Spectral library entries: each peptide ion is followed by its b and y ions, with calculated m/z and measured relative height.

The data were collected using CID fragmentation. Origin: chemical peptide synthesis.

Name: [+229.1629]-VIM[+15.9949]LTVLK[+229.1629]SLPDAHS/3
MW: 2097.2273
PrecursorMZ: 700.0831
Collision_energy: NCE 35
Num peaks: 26
243.1088 5 y2+
314.1459 10 y3+
329.2386 5 b1+
429.1729 2 y4+
442.3227 8 b2+
526.2256 26 y5+
542.3034 8 y8++
589.3581 3 b3+
598.8455 7 y9++
639.3097 8 y6+
648.3797 12 y10++
686.9537 17 b8++
726.3417 7 y7+
730.4697 27 b9++
755.4456 30 y12++
787.0118 97 b10++
803.4898 3 b5+
828.9633 1 y13++
835.5381 2 b11++
885.5052 4 y14++
893.0516 100 b12++
902.5582 3 b6+
928.5702 59 b13++
1015.6423 2 b7+
1083.5996 2 y8+
1196.6836 2 y9+

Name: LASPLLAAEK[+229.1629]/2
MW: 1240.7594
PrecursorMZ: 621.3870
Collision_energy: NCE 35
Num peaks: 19
272.1605 1 b3+
369.2133 1 b4+
376.2757 28 y1+
437.2840 3 y6++
482.2973 12 b5+
485.8104 100 y7++
505.3183 37 y2+
529.3264 54 y8++
564.8449 3 y9++
576.3555 57 y3+
595.3813 32 b6+
647.3926 64 y4+
666.4185 25 b7+
737.4556 18 b8+
760.4766 21 y5+
866.4982 12 b9+
873.5607 3 y6+
970.6135 6 y7+
1057.6455 2 y8+

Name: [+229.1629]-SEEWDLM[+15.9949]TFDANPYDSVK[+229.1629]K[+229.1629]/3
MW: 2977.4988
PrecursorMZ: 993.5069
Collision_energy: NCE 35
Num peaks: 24
376.2757 10 y1+
446.2448 5 b2+
460.3207 86 y4++
575.2874 10 b3+
647.8922 52 y7++
704.9136 10 y8++
733.5336 14 y2+
740.4322 100 y9++
761.3668 10 b4+
797.9457 5 y10++
871.4799 5 y11++
876.3937 57 b5+
919.6341 19 y4+
922.0037 10 y12++
1034.6610 10 y5+
1052.0635 19 y14++
1109.5769 5 y15++
1136.5132 10 b7+
1202.6166 10 y16++
1294.7771 29 y7+
1302.1224 5 b18++
1408.8201 5 y8+
1499.6561 24 b10+
1684.7362 10 b12+

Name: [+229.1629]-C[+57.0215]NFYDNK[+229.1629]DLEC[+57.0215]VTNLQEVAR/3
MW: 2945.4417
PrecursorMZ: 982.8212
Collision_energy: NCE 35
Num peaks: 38
345.2245 3 y3+
390.2009 3 b1+
474.2671 2 y4+
504.2438 4 b2+
602.3256 3 y5+
651.3122 6 b3+
659.8246 1 y11++
700.8553 8 b7++
715.4097 3 y6+
716.3666 3 y12++
758.3688 47 b8++
814.3755 12 b4+
829.4526 10 y7+
879.4321 24 b10++
929.4025 66 b5+
930.5003 42 y8+
952.5091 12 y14++
959.4474 13 b11++
1009.5305 100 y15++
1029.5687 7 y9+
1043.4454 2 b6+
1059.5055 6 b13++
1067.0441 7 y16++
1116.5270 13 b14++
1148.5757 4 y17++
1173.0690 12 b15++
1189.5994 15 y10+
1222.1099 8 y18++
1237.0983 8 b16++
1279.1313 9 y19++
1301.6195 13 b17++
1318.6420 10 y11+
1351.1537 8 b18++
1386.6722 19 b19++
1431.7261 31 y12+
1515.7302 2 b8+
1546.7529 4 y13+
1628.8143 1 b9+